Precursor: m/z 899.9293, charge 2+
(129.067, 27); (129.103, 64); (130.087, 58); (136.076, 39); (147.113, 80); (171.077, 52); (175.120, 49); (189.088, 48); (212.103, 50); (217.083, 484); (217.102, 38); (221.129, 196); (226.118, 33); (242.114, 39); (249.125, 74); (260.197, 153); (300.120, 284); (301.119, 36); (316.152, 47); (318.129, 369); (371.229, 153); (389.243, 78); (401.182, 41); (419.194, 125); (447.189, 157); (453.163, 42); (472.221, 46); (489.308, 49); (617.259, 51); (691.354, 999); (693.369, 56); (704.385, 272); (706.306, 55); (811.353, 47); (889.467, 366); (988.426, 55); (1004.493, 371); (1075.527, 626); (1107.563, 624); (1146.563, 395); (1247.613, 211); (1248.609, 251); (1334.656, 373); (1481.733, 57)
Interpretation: TDTFSTAADGQSEVEIK
Confidence: 99%
Mods: none; Molecular formula: C75H119N19O32; Precursor error: +9.6 ppm; Matched intensity: 68%; Protein: Heat shock 70 kDa protein, mitochondrial (mhsp70, Q8I0H7); Organism: Dictyostelium discoideum; Observed mass: 1797.844 Da; Order taken from the database: T1-D2, G10-Q11, S12-V14
Explained peaks:
m/z 129.103: y1-H2O
m/z 130.087: y1-NH3
m/z 147.113: y1
m/z 189.088: a2
m/z 217.083: b2
m/z 221.129: int. TF-CO
m/z 249.125: int. TF
m/z 260.197: y2
m/z 300.120: b3-H2O
m/z 316.152: int. SEV
m/z 318.129: b3
m/z 371.229: y3-H2O
m/z 389.243: y3
m/z 447.189: b4-H2O
m/z 704.385: y6
m/z 706.306: b7-H2O
m/z 889.467: y8
m/z 1004.493: y9
m/z 1075.527: y10
m/z 1146.563: y11
m/z 1247.613: y12
m/z 1248.609: y12 M+1
m/z 1334.656: y13
m/z 1481.733: y14

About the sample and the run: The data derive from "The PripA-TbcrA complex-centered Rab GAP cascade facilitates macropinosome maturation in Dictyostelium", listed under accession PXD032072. This sample is of Dictyostelium discoideum origin. The study identifies the PripA-TbcrA complex acting as a Rab GAP cascade during macropinosome maturation in Dictyostelium. Proteins bound to PripA-GFP were pulled down with anti-GFP beads, separated by SDS-PAGE, and each lane was cut into three slices for LC-MS/MS. Protease: trypsin. Spectra were recorded on Q Exactive using HCD fragmentation.